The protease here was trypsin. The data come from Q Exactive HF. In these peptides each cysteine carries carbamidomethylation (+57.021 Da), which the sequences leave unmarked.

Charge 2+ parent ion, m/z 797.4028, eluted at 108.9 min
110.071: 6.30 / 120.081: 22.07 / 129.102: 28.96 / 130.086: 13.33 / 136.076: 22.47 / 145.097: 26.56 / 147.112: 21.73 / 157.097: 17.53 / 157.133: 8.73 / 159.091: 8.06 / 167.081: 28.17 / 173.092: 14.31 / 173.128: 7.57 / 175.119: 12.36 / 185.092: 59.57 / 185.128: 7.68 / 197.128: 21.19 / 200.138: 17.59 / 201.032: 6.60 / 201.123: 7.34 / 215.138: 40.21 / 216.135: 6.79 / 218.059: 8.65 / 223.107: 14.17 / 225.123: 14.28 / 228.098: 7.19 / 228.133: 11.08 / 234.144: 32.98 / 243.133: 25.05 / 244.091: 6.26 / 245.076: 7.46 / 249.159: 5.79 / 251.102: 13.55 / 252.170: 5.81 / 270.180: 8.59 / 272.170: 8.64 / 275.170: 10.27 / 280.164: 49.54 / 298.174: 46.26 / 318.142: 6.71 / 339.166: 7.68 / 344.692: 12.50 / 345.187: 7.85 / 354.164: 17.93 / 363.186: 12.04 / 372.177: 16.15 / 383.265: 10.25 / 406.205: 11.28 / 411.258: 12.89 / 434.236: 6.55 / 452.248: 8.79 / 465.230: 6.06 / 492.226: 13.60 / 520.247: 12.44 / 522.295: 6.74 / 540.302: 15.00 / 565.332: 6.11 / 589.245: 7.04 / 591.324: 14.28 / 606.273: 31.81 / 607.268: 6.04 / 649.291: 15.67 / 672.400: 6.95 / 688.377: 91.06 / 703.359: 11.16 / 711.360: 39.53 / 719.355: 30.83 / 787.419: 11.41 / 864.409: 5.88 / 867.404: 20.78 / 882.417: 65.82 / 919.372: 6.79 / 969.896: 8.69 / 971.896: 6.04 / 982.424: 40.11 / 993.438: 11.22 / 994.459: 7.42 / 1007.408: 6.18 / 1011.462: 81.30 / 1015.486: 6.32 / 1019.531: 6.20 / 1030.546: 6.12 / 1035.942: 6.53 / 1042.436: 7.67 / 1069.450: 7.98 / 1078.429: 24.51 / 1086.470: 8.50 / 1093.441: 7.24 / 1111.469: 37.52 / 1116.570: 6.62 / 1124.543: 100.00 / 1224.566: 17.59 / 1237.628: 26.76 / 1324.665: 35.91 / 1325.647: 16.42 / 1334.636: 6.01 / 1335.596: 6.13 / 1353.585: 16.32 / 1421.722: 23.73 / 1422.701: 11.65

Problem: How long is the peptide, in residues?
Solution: It contains 14 residues.

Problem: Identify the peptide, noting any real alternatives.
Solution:
  TAPSILEYLNEESK (99%)

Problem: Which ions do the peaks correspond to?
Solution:
129.102	y1-H2O
130.086	y1-NH3
136.076	immonium Y
145.097	a2
147.112	y1
173.092	b2
216.135	y2-H2O
234.144	y2
280.164	internal PSI-H2O
298.174	internal PSI
339.166	b4-H2O
363.186	y3
411.258	internal PSIL
452.248	b5-H2O
492.226	y4
540.302	internal PSILE
565.332	b6-H2O
589.245	y5-NH3
606.273	y5
711.360	y12++
719.355	y6
864.409	y7-H2O
882.417	y7
1011.462	y8
1124.543	y9
1237.628	y10
1324.665	y11
1421.722	y12

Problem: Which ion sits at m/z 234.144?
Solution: The signal at m/z 234.144 is annotated y2: the last 2 residues (SK), charge 1+.

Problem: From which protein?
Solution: Histidine--tRNA ligase (hisS, A0ABM5LZI4), residues 220 to 233.